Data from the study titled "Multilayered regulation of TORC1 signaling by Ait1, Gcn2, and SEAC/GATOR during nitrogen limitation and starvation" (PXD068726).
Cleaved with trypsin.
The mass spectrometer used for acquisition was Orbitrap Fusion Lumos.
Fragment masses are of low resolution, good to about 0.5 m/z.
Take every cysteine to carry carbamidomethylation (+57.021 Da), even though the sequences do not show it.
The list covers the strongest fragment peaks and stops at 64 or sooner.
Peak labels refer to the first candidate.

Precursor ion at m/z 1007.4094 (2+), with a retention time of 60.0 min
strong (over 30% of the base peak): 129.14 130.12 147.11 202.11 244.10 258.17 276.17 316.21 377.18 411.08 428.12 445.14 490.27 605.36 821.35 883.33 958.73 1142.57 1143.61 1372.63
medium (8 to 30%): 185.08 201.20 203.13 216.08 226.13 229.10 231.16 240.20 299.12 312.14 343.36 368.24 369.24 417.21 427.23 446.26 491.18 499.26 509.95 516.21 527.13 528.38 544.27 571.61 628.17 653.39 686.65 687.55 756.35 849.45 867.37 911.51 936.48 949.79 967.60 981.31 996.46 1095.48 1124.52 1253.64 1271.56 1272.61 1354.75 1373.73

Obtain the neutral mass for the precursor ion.
2012.804 Da, where the mass equals 2 times (m/z − 1.00728).

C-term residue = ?
K = lysine.

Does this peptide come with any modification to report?
Yes, as follows: phosphorylation on S9.

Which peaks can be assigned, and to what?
[(1142.57, "y10-H3PO4"), (377.18, "y3"), (445.14, "b4"), (202.11, "b2"), (258.17, "y2-H2O"), (147.11, "y1"), (129.14, "y1-H2O"), (958.73, "precursor-H3PO4++"), (490.27, "y4"), (1372.63, "y12-H3PO4"), (821.35, "y7"), (276.17, "y2"), (428.12, "b4-NH3"), (1143.61, "y10-H3PO4 13C"), (316.21, "b3"), (605.36, "y5"), (299.12, "b3-NH3"), (1373.73, "y12-H3PO4 13C"), (516.21, "a5"), (911.51, "b8"), (936.48, "y8"), (1271.56, "y11-H3PO4"), (446.26, "b4 13C"), (527.13, "b5-NH3"), (1095.48, "b10-H3PO4"), (417.21, "a4"), (427.23, "b4-H2O"), (185.08, "b2-NH3"), (756.35, "b7-H2O"), (628.17, "b6-NH3"), (544.27, "b5"), (1272.61, "y11-H3PO4 13C"), (491.18, "y4 13C")]

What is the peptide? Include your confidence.
SNNEVTEHS(+79.97)DSEDLTEK
Estimated probability: 98%